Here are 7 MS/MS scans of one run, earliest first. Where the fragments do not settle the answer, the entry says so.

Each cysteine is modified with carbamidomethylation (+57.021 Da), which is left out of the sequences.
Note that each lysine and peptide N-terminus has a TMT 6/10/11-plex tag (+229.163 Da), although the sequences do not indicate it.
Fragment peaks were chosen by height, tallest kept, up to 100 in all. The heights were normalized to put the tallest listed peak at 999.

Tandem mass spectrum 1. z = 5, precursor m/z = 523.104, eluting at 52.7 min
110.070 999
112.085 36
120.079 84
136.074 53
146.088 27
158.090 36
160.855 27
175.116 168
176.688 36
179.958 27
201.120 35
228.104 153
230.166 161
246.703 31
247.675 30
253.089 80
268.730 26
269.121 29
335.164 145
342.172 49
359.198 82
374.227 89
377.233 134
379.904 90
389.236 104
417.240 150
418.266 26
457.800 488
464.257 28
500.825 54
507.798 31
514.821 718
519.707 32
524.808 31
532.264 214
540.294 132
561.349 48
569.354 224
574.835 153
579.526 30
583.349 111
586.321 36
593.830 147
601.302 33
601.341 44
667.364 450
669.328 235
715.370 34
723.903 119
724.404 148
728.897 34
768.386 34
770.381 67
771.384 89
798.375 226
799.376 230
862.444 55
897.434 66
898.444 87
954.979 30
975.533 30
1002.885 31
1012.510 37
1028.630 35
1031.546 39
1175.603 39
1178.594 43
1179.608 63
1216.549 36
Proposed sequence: IKVDNHLFNKENLPSR [0.99]
Molecular formula: C109[13C]12H198N29[15N]3O31; Protein: Phosphatidylinositol 5-phosphate 4-kinase type-2 beta (Pip4k2b, Q80XI4); Protein positions: 77-92; Precursor neutral mass: 2610.484 Da
Fragment annotation: 175.116 [y1], 359.198 [y3], 586.321 [y5], 593.830 [y8²⁺], 667.364 [y9²⁺], 723.903 [y10²⁺], 457.800 [b4²⁺], 1028.630 [b5], 514.821 [b5²⁺], 583.349 [b6²⁺], 389.236 [b6³⁺], 158.090 [y1-NH3], 342.172 [y3-NH3], 898.444 [y13-NH3²⁺], 574.835 [b6-NH3²⁺], 601.341 [int NKE], 110.070 [immonium H], 112.085 [immonium R-NH3], 120.079 [immonium F], 230.166 [tag ion], 724.404 [y10²⁺ M+1]

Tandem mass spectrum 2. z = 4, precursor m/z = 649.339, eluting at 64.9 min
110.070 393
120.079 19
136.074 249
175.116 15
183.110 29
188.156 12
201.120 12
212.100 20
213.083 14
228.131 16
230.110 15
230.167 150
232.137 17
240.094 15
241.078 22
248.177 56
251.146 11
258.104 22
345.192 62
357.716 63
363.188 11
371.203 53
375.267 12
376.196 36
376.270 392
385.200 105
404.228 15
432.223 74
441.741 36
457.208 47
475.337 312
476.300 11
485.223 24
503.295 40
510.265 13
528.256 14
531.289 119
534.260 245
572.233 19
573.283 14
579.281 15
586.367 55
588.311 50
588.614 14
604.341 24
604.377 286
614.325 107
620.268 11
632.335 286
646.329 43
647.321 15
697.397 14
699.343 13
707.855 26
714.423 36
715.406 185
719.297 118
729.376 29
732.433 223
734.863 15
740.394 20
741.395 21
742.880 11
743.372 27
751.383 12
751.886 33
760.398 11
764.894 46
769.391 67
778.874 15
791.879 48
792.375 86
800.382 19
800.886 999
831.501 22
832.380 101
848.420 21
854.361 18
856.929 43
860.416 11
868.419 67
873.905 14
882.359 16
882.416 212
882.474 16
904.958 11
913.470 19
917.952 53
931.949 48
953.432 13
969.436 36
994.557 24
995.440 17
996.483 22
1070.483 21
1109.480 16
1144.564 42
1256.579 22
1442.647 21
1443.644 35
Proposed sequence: DSVTHLFDRNADYVQEVK [0.99]
Molecular formula: C109[13C]8H182N28[15N]2O36; Precursor neutral mass: 2593.327 Da
Fragment annotation: 376.270 [y1], 475.337 [y2], 604.377 [y3], 732.433 [y4], 831.501 [y5], 994.557 [y6], 856.929 [y12²⁺], 913.470 [y13²⁺], 345.192 [b1], 432.223 [b2], 531.289 [b3], 632.335 [b4], 769.391 [b5], 385.200 [b5²⁺], 882.474 [b6], 441.741 [b6²⁺], 1144.564 [b8], 707.855 [b10²⁺], 743.372 [b11²⁺], 800.886 [b12²⁺], 534.260 [b12³⁺], 882.416 [b13²⁺], 588.614 [b13³⁺], 931.949 [b14²⁺], 586.367 [y3-H2O], 714.423 [y4-H2O], 715.406 [y4-NH3], 357.716 [y4-H2O²⁺], 848.420 [y12-NH3²⁺], 904.958 [y13-NH3²⁺], 614.325 [b4-H2O], 751.383 [b5-H2O], 376.196 [b5-H2O²⁺], 699.343 [b10-NH3²⁺], 734.863 [b11-NH3²⁺], 791.879 [b12-H2O²⁺], 792.375 [b12-NH3²⁺], 873.905 [b13-NH3²⁺], 404.228 [a2], 503.295 [a3], 604.341 [a4], 741.395 [a5], 183.110 [int VT-H2O], 201.120 [int VT], 228.131 [int VQ], 230.110 [int QE-CO], 240.094 [int QE-H2O], 251.146 [int HL], 258.104 [int QE], 457.208 [int DRNA], 110.070 [immonium H], 120.079 [immonium F], 136.074 [immonium Y], 230.167 [tag ion]

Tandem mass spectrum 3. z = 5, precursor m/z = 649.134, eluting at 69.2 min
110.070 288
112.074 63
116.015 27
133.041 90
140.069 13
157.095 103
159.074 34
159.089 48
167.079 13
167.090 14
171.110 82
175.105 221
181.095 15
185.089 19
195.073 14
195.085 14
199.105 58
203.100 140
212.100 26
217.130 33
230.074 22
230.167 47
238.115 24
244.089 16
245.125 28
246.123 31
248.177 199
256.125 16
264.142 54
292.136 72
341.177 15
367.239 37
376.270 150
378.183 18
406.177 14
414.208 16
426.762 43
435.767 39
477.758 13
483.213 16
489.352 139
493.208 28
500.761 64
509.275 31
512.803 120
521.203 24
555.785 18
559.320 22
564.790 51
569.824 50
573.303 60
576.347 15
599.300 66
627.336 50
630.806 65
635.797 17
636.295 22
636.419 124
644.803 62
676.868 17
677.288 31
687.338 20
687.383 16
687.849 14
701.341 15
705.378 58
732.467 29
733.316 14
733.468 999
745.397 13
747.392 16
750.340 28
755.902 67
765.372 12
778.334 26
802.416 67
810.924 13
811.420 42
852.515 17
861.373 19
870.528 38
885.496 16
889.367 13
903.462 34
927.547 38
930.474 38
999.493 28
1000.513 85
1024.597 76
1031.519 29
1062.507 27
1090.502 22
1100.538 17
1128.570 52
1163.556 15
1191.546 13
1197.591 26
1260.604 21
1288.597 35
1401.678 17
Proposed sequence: TTPTGWTLDQCIQTGVDNPGHPFIK [0.99]
Molecular formula: C139[13C]8H227N35[15N]2O43S; Protein: Creatine kinase U-type, mitochondrial (Ckmt1, P30275); Protein positions: 80-104; Precursor neutral mass: 3240.634 Da
Fragment annotation: 376.270 [y1], 489.352 [y2], 636.419 [y3], 733.468 [y4], 367.239 [y4²⁺], 870.528 [y5], 435.767 [y5²⁺], 927.547 [y6], 1024.597 [y7], 512.803 [y7²⁺], 569.824 [y8²⁺], 627.336 [y9²⁺], 676.868 [y10²⁺], 705.378 [y11²⁺], 755.902 [y12²⁺], 687.383 [b5], 747.392 [y12-NH3²⁺], 810.924 [y13-H2O²⁺], 811.420 [y13-NH3²⁺], 157.095 [int GV], 159.074 [int TG], 167.090 [int GH-CO], 171.110 [int TP-CO], 181.095 [int TP-H2O], 195.085 [int GH], 199.105 [int TP], 212.100 [int NP], 217.130 [int PF-CO], 230.074 [int DN], 238.115 [int PTG-H2O], 244.089 [int DQ], 245.125 [int PF], 256.125 [int PTG], 292.136 [int PGH], 406.177 [int NPGH], 110.070 [immonium H], 133.041 [immonium C(cam)], 159.089 [immonium W], 230.167 [tag ion]

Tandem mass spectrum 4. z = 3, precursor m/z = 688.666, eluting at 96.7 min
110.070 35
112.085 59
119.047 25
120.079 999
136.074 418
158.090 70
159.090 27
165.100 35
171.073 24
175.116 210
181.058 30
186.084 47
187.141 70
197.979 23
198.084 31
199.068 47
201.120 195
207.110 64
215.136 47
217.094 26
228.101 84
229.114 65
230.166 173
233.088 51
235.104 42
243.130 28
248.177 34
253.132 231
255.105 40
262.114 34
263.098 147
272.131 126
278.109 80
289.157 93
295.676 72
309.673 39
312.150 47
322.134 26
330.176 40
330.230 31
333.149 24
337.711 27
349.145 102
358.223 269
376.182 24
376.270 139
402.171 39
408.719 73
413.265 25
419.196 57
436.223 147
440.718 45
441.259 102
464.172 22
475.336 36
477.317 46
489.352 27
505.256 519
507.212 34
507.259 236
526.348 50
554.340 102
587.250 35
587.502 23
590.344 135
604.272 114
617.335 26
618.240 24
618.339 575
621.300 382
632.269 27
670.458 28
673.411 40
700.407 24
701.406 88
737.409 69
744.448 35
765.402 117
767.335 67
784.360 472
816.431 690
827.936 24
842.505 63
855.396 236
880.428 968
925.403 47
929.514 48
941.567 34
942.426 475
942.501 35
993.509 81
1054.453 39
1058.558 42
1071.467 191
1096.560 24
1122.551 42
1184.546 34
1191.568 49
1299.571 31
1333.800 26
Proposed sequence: QM[+15.9949]LFDLESAYNAFNR [0.99]
Molecular formula: C89[13C]4H139N22[15N]O28S; Protein: Vacuolar protein sorting-associated protein 28 homolog (Vps28, Q9D1C8); Protein positions: 203-217; Precursor neutral mass: 2062.976 Da
Fragment annotation: 175.116 [y1], 289.157 [y2], 436.223 [y3], 507.259 [y4], 621.300 [y5], 784.360 [y6], 855.396 [y7], 942.426 [y8], 1071.467 [y9], 1184.546 [y10], 1299.571 [y11], 358.223 [b1], 505.256 [b2], 618.339 [b3], 765.402 [b4], 880.428 [b5], 993.509 [b6], 1122.551 [b7], 158.090 [y1-NH3], 272.131 [y2-NH3], 419.196 [y3-NH3], 604.272 [y5-NH3], 767.335 [y6-NH3], 925.403 [y8-NH3], 441.259 [b2-CH4SO], 554.340 [b3-CH4SO], 701.406 [b4-CH4SO], 816.431 [b5-CH4SO], 929.514 [b6-CH4SO], 1058.558 [b7-CH4SO], 1191.568 [b8-H2O], 330.230 [a1], 590.344 [a3], 737.409 [a4], 186.084 [int NA], 201.120 [int DL-CO], 207.110 [int AY-CO], 215.136 [int LE-CO], 229.114 [int DL], 235.104 [int AY], 243.130 [int LE], 262.114 [int FN], 263.098 [int FD], 278.109 [int YN], 322.134 [int SAY], 333.149 [int NAF], 349.145 [int AYN], 376.182 [int LFD], 112.085 [immonium R-NH3], 120.079 [immonium F], 136.074 [immonium Y], 230.166 [tag ion]

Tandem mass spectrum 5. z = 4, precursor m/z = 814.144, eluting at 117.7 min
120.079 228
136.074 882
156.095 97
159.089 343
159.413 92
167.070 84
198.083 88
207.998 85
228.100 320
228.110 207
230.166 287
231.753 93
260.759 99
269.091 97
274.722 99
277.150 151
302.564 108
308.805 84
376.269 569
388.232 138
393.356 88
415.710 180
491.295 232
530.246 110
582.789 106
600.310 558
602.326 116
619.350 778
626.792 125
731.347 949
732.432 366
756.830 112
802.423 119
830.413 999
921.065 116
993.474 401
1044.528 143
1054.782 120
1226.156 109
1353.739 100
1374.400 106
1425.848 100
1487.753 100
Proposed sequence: SAPDMVYLGSMTNFDVTYNWIQDK [0.90]
Molecular formula: C141[13C]8H223N31[15N]2O44S2; Protein: Endoplasmic reticulum resident protein 44 (Erp44, Q9D1Q6); Protein positions: 217-240; Precursor neutral mass: 3252.547 Da
Fragment annotation: 376.269 [y1], 491.295 [y2], 619.350 [y3], 732.432 [y4], 388.232 [b2], 600.310 [b4], 731.347 [b5], 830.413 [b6], 993.474 [b7], 602.326 [y3-NH3], 802.423 [a6], 277.150 [int YL], 120.079 [immonium F], 136.074 [immonium Y], 159.089 [immonium W], 230.166 [tag ion]

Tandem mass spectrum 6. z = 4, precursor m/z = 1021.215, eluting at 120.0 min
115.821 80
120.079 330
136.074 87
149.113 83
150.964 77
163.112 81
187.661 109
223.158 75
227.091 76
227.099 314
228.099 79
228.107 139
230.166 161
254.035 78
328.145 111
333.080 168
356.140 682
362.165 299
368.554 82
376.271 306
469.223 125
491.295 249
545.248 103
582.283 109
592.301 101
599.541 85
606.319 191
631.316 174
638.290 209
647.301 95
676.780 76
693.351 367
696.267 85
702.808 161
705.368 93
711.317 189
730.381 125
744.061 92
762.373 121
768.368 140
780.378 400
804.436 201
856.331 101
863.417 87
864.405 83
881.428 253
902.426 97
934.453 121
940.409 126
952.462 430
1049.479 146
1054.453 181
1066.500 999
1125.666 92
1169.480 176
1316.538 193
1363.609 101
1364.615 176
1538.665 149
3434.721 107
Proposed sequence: STSSTSTANPEELVVFDVICGDLNFDNCSSDDK [0.90]
Molecular formula: C165[13C]8H271N41[15N]2O66S2; Protein: Sphingomyelin phosphodiesterase 3 (Smpd3, Q9JJY3); Protein positions: 487-519; Precursor neutral mass: 4080.831 Da
Fragment annotation: 376.271 [y1], 491.295 [y2], 606.319 [y3], 940.409 [y6], 1054.453 [y7], 1169.480 [y8], 1316.538 [y9], 592.301 [b4], 693.351 [b5], 780.378 [b6], 881.428 [b7], 952.462 [b8], 1066.500 [b9], 762.373 [b6-H2O], 863.417 [b7-H2O], 934.453 [b8-H2O], 1049.479 [b9-NH3], 333.080 [int CGD], 356.140 [int PEE], 362.165 [int VFD], 469.223 [int PEEL], 120.079 [immonium F], 230.166 [tag ion]

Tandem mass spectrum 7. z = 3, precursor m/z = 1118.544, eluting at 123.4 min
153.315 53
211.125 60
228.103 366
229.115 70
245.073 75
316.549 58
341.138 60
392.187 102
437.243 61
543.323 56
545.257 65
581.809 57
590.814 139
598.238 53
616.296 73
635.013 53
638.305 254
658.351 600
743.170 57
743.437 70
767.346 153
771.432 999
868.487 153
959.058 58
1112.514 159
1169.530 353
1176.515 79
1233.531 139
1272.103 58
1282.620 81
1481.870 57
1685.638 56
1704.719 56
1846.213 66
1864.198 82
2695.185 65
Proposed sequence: LAEDLPPNTLDELIDELGGPENVAEM[+15.9949]TGR [0.60]
Precursor neutral mass: 3352.610 Da
Fragment annotation: 1176.515 [y11], 1233.531 [y12], 543.323 [b3], 658.351 [b4], 771.432 [b5], 868.487 [b6], 545.257 [y5-CH4SO], 616.296 [y6-CH4SO], 1112.514 [y11-CH4SO], 1169.530 [y12-CH4SO], 1282.620 [y13-CH4SO], 743.437 [a5], 341.138 [int PEN], 638.305 [int PPNTLD]

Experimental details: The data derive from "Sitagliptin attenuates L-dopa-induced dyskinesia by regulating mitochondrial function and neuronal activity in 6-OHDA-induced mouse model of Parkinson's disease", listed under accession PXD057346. The material is from Mus musculus. Proteolytic enzyme: trypsin. Run on Orbitrap Exploris 240, fragmented with HCD.